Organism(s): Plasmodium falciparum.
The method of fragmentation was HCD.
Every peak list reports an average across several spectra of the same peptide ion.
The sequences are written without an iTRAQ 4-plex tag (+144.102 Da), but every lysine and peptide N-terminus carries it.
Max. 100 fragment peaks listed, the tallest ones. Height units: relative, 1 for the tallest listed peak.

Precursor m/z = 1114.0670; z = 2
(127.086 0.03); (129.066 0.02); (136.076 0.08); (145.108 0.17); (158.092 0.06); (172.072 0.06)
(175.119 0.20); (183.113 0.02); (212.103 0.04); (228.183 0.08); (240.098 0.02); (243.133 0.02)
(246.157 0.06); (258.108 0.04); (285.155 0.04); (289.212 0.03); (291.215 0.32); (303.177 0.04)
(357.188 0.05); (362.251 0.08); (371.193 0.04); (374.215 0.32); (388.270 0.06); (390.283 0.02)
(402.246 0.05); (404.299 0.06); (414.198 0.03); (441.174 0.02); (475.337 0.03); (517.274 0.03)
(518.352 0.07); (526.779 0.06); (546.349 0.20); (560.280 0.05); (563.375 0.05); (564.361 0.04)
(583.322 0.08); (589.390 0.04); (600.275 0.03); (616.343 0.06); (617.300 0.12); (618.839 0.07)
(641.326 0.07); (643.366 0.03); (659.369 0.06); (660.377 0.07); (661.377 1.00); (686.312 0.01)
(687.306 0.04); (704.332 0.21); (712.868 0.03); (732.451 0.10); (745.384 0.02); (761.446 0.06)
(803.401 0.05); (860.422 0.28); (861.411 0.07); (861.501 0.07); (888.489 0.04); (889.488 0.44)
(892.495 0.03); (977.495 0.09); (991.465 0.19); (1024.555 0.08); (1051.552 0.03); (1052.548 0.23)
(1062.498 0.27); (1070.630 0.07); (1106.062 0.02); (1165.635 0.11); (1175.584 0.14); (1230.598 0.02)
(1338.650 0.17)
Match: EKDVEYLAMGVSGGEAGAR (secure, 99%)
Formula: C89[13C]6H155N25[15N]2O32S
Theoretical neutral mass: 2226.1194 Da
Explained intensity: 72%
Bond coverage: 16 of 18
Residues whose order the peaks leave open: V4-E5, G14-E15
Assignments:
  661.377 b3
  889.488 b5
  374.215 y4
  860.422 y10
  1062.498 y12
  1052.548 b6
  704.332 y8
  175.119 y1
  546.349 b2
  991.465 y11
  145.108 tag ion
  1338.650 y14
  1175.584 y13
  617.300 y7
  1165.635 b7
  977.495 y18(2+)
  136.076 Y immonium
  1024.555 a6
  861.411 y10 13C
  861.501 a5
  518.352 a2
  158.092 y1-NH3
  246.157 y2
  616.343 internal KDVE
  803.401 y9
  560.280 y6
  357.188 y4-NH3
  303.177 y3
  687.306 y8-NH3
  258.108 internal GEA
  600.275 y7-NH3
  643.366 b3-H2O
  712.868 b10(2+)
  129.066 internal AG
  240.098 internal GEA-H2O